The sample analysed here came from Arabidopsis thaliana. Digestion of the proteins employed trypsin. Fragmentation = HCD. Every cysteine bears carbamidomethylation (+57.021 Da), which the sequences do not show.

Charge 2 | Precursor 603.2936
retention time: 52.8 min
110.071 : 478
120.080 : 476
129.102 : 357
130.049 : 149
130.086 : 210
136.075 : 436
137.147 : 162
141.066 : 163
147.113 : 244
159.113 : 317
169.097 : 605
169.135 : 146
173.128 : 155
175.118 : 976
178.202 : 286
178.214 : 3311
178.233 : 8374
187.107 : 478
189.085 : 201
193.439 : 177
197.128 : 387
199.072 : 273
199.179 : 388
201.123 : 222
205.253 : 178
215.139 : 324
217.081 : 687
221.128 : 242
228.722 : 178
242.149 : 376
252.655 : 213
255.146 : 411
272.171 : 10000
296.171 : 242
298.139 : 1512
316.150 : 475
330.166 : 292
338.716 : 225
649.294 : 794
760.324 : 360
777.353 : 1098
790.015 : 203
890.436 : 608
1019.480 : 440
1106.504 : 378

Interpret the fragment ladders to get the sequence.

A neutral mass of 1204.573 Da follows from the precursor at m/z 603.2936 with charge 2+.

With water plus a proton (19.018) as the starting point, the y ladder from the C-terminus reads:
y1 175.118: +156.100 = R
y2 272.171: +97.053 = P
y ion 649.294: +377.123 = a stretch of undetermined residues
y ion 777.353: +128.059 = Q
y ion 890.436: +113.083 = L/I
y ion 1019.480: +129.044 = E
y ion 1106.504: +87.024 = S
Gap from the last y ion to MH+: 99.08 = V

Take a proton (1.007) as the start and read the b series from the N-terminus:
b2 187.107: +186.100 = a gap that could be S + V
b3 316.150: +129.043 = E

What the steps support is VSELQ[gap 377.123]PR; they leave the rest open. L stands for leucine or isoleucine, which have the same mass.

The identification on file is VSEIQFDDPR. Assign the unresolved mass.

377.123: FDD, 377.122 by calculation
The peptide's calculated mass is 1204.572 Da.

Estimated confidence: near certain, 99%
Labelled peaks: 175.118 = y1, 272.171 = y2, 649.294 = y5, 777.353 = y6, 890.436 = y7, 1019.480 = y8, 1106.504 = y9, 187.107 = b2, 316.150 = b3, 255.146 = y2-NH3, 760.324 = y6-NH3, 169.097 = b2-H2O, 298.139 = b3-H2O, 159.113 = a2, 189.085 = internal SE-CO, 199.072 = internal SE-H2O, 217.081 = internal SE, 242.149 = internal IQ, 330.166 = internal SEI, 120.080 = immonium F